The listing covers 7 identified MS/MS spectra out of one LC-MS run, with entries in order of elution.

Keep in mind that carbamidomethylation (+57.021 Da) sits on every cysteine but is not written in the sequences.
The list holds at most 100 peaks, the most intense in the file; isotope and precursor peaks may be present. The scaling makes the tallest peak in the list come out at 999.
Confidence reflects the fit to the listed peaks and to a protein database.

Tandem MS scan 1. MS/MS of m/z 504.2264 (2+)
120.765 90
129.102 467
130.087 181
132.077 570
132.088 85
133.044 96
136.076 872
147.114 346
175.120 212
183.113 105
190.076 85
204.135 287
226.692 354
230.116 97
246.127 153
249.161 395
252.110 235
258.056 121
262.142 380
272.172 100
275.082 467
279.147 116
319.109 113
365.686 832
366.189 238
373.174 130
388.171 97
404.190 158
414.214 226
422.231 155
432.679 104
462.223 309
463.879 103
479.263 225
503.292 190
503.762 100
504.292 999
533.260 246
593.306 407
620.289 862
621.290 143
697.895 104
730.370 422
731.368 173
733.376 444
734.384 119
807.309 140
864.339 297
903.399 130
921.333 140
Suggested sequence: NCLSAAEDK
Probability correct: 99%
What each peak is: y1 = 147.114, y2 = 262.142, y4 = 462.223, y5 = 533.260, y6 = 620.289, y7 = 733.376, b2 = 275.082, b3 = 388.171, y1-18 = 129.102, y1-17 = 130.087, y3-18 = 373.174, b2-17 = 258.056, int. SAA = 230.116, immonium C(cam) = 133.044, y6 isotope = 621.290, y7 isotope = 734.384
Probably co-isolated: YLHNFQGK (2+, m/z 503.76): y2 = 204.135, b3 = 414.214, y4 = 479.263, y5 = 593.306, y6 = 730.370

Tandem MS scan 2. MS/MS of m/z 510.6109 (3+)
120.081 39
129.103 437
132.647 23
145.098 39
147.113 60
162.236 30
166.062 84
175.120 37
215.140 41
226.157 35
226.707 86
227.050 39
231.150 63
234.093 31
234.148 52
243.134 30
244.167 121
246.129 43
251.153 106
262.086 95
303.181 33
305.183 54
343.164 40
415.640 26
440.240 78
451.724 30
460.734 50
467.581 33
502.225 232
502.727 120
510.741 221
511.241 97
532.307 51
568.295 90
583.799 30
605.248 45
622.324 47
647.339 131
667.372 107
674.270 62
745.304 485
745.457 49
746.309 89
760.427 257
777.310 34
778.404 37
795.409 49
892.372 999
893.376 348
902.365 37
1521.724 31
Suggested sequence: IHLEEIQVQHQR
Probability correct: 90%
What each peak is: y1 = 175.120, y2 = 303.181, y3 = 440.240, y4 = 568.295, y5 = 667.372, y9^2 = 583.799, b2 = 251.153, b5 = 622.324, y6-17 = 778.404

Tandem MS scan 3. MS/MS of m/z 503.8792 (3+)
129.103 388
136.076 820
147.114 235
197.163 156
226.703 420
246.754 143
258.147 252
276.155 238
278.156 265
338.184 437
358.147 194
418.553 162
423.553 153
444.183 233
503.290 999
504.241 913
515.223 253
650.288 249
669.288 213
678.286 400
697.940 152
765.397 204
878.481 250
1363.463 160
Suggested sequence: DRGDAYYDTDYR
Probability correct: 90%
What each peak is: y2 = 338.184, y5 = 669.288, b4 = 444.183, b5 = 515.223, b6 = 678.286, a6 = 650.288, immonium Y = 136.076

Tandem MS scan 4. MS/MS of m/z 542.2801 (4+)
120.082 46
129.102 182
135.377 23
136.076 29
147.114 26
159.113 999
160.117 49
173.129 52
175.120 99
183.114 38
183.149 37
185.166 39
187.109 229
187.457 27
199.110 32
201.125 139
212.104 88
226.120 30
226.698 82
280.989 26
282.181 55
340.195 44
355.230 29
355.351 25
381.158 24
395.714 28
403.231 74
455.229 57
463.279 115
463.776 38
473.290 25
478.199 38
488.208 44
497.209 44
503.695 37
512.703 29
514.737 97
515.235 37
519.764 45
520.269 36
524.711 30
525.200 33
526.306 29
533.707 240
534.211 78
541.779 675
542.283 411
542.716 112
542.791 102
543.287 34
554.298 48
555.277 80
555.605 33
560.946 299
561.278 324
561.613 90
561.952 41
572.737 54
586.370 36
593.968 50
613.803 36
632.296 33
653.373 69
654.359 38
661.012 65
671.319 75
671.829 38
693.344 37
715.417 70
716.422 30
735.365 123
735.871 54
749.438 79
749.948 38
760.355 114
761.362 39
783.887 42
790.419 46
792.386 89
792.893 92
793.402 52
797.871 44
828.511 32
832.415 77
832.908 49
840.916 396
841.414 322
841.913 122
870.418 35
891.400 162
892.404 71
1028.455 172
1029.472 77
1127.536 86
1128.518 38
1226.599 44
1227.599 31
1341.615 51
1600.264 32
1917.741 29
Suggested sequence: SVLSVPNKDVVHMQNDVER
Probability correct: 99%
What each peak is: y1 = 175.120, y3 = 403.231, y5 = 632.296, y6 = 760.355, y7 = 891.400, y8 = 1028.455, y8^2 = 514.737, y9 = 1127.536, y10 = 1226.599, y10^2 = 613.803, y11 = 1341.615, y11^2 = 671.319, y12^2 = 735.365, y13^2 = 792.386, y14^2 = 840.916, y14^3 = 560.946, y15^3 = 593.968, b2 = 187.109, y13-17^2 = 783.887, y14-17^2 = 832.415, b3-18 = 282.181, a2 = 159.113, parent^4 = 542.283, int. LS-28 = 173.129, int. LS-18 = 183.114, int. LS = 201.125, int. PN = 212.104, int. PNKD = 455.229, int. PNKDV = 554.298, a2 isotope = 160.117, y8^2 isotope = 515.235, y14^3 isotope = 561.278, y14^3 2nd isotope = 561.613, y14^3 3rd isotope = 561.952, y12^2 isotope = 735.871, y6 isotope = 761.362, y13^2 isotope = 792.893, y14^2 isotope = 841.414, y14^2 2nd isotope = 841.913, y7 isotope = 892.404, y10 isotope = 1227.599

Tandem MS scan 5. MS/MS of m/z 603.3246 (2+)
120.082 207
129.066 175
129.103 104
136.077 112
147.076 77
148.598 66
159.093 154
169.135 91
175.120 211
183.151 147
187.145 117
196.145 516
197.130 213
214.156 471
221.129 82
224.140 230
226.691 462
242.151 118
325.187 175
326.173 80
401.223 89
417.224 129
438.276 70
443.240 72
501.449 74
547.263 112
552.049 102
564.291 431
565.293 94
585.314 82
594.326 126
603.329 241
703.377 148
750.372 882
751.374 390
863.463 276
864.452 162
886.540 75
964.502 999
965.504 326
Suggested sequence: QITIWFQNR
Probability correct: 99%
What each peak is: y1 = 175.120, y3 = 417.224, y4 = 564.291, y5 = 750.372, y6 = 863.463, y7 = 964.502, b2 = 242.151, y4-17 = 547.263, b2-18 = 224.140, b3-18 = 325.187, b3-17 = 326.173, b4-18 = 438.276, a2 = 214.156, parent-18^2 = 594.326, parent^2 = 603.329, int. TIW = 401.223, immonium F = 120.082, immonium W = 159.093, y4 isotope = 565.293, y5 isotope = 751.374, y7 isotope = 965.504

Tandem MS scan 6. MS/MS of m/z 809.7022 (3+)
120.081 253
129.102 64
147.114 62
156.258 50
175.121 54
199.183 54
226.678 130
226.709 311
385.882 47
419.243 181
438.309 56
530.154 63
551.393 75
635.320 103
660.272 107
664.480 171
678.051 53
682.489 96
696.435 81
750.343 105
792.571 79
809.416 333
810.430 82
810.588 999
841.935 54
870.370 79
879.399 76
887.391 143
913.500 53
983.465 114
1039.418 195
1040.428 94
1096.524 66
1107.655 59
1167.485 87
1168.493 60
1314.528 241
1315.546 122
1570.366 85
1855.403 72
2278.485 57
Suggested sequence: QCEELLNLIFQCEDSEPFR
Probability correct: 99%
What each peak is: y1 = 175.121, y3 = 419.243, y5 = 635.320, y6 = 750.343, y7 = 879.399, y8 = 1039.418, y9 = 1167.485, y10 = 1314.528, b5 = 660.272, b7 = 887.391, b4-17 = 530.154, b7-17 = 870.370, b8-17 = 983.465, b9-17 = 1096.524, immonium F = 120.081, y8 isotope = 1040.428, y9 isotope = 1168.493

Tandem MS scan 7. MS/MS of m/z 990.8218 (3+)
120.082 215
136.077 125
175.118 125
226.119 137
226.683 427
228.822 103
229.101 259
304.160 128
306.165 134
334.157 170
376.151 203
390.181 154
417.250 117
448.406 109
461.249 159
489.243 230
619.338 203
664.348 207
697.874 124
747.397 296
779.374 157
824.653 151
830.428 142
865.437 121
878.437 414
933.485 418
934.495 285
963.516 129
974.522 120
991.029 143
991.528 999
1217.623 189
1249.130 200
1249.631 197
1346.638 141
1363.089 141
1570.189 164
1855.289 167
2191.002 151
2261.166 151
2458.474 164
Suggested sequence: WFIGTFTVNAELSASEQDNLQTTLER
Probability correct: 90%
What each peak is: y1 = 175.118, y2 = 304.160, y5 = 619.338, y6 = 747.397, y8 = 974.522, y11 = 1346.638, b2 = 334.157, immonium F = 120.082

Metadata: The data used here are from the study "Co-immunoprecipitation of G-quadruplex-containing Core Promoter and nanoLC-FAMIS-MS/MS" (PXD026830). This one is from Homo sapiens. The study asks how G-quadruplex structures in core promoter DNA influence transcription by identifying nuclear proteins that bind a biotin-labeled G4-forming core promoter DNA. Pull-downs with HEK293T nuclear extract were done with or without the G4-stabilizing ligand TMPyP4 (20 µM). The sample: strain: HEK293T; material: nuclear extract; extract: pull-down with biotinylated G4-containing core promoter DNA; treatment: vehicle (DMSO). Digestion enzyme: trypsin. Note that the data were acquired on Orbitrap Exploris 480 with HCD fragmentation.